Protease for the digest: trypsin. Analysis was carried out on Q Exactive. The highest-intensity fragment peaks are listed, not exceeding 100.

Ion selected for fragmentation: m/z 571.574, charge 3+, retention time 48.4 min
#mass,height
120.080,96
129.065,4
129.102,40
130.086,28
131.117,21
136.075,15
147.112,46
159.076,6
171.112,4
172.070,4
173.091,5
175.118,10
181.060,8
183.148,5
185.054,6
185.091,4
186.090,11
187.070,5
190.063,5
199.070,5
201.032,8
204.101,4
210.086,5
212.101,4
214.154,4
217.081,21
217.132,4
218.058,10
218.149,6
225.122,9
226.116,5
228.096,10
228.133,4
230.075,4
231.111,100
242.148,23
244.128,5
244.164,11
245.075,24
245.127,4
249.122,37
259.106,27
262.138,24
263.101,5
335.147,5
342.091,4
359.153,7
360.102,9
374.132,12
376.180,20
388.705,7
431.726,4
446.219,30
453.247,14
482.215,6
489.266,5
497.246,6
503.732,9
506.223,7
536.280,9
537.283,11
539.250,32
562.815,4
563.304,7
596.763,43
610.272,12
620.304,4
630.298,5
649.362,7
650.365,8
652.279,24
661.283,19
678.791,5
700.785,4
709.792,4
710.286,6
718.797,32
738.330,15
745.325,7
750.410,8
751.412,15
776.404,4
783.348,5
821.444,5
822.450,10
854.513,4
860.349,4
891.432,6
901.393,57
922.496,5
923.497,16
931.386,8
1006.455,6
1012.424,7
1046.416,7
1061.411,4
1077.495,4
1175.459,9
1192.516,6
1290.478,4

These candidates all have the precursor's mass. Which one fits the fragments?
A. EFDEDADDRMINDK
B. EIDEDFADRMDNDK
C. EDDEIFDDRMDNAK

A

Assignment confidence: confident
Matched peaks: 120.080 is Imm-F; 129.102 is y1-H2O; 130.086 is y1-NH3; 147.112 is y1; 159.076 is int. DA-CO; 187.070 is int. DA; 217.081 is int. DE-CO; 228.133 is int. IN; 230.075 is int. ND; 244.128 is y2-H2O; 245.075 is int. DE; 249.122 is a2; 259.106 is b2-H2O; 262.138 is y2; 263.101 is int. FD; 342.091 is int. DED-H2O; 359.153 is y3-NH3; 360.102 is int. DED; 374.132 is b3-H2O; 376.180 is y3; 388.705 is y6²⁺; 446.219 is y7²⁺; 489.266 is y4; 503.732 is y8²⁺; 539.250 is y9²⁺; 596.763 is y10²⁺; 620.304 is y5; 652.279 is y11-H2O²⁺; 661.283 is y11²⁺; 709.792 is y12-H2O²⁺; 710.286 is y12-NH3²⁺; 718.797 is y12²⁺; 776.404 is y6; 891.432 is y7; 1006.455 is y8; 1077.495 is y9; 1192.516 is y10
Likely co-fragmented peptide: GC[Carbamidomethyl]TATLGNFAK [z=2] - 218.058 is b2; 218.149 is y2; 536.280 is y5; 649.362 is y6; 750.410 is y7; 821.444 is y8; 922.496 is y9